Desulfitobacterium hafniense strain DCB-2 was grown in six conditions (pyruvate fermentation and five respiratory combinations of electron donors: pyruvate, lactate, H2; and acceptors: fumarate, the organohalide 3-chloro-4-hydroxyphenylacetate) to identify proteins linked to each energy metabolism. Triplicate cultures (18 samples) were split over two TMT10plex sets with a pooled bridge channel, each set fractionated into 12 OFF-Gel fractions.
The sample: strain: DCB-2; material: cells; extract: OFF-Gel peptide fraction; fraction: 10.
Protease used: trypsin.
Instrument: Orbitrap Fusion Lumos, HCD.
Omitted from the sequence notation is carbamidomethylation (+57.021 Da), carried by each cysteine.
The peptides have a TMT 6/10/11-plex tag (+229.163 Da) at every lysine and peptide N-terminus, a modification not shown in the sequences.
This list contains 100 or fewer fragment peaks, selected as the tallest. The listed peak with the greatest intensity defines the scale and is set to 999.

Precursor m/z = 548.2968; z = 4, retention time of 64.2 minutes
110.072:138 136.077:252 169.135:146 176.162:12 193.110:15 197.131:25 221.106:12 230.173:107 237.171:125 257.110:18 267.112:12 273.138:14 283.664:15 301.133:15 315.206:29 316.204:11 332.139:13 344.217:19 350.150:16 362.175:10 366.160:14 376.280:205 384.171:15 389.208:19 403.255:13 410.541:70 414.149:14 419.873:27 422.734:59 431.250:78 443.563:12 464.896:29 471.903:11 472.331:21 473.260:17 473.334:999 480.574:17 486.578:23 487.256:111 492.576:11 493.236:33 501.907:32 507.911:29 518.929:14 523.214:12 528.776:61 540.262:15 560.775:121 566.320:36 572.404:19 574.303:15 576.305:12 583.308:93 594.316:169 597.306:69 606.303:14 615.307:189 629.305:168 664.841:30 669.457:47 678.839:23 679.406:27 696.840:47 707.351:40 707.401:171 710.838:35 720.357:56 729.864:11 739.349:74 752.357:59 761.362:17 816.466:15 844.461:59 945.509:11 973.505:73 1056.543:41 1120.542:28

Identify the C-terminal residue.
Lysine, i.e. K.

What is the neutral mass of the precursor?
(m/z − 1.00728) × 4 = 2189.158 Da.

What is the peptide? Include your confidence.
NSYIHEM[+15.9949]HYTPVPK [99%]

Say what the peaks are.
m/z 110.072: imm H
m/z 136.077: imm Y
m/z 169.135: internal PV-CO
m/z 197.131: internal PV
m/z 230.173: whole tag
m/z 237.171: y2^2
m/z 267.112: internal HE
m/z 273.138: internal HY-CO
m/z 301.133: internal HY
m/z 344.217: b1
m/z 362.175: internal YTP
m/z 376.280: y1
m/z 403.255: a2
m/z 414.149: internal HEM[+15.9949]
m/z 419.873: b8^3
m/z 422.734: b5^2
m/z 431.250: b2
m/z 473.334: y2
m/z 487.256: b6^2
m/z 507.911: b10^3
m/z 540.262: b11^3
m/z 560.775: b7^2
m/z 566.320: a3
m/z 572.404: y3
m/z 576.305: b3-H2O
m/z 594.316: b3
m/z 629.305: b8^2
m/z 669.457: y4
m/z 679.406: a4
m/z 707.401: b4
m/z 710.838: b9^2
m/z 752.357: b10-H2O^2
m/z 761.362: b10^2
m/z 816.466: a5
m/z 844.461: b5
m/z 945.509: a6
m/z 973.505: b6
m/z 1056.543: b7-CH4SO
m/z 1120.542: b7

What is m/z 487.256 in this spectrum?
m/z: 487.256 | Ion: b6^2 | Description: the first 6 residues (NSYIHE), charge 2+

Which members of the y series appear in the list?
y1, y2, y3 and y4.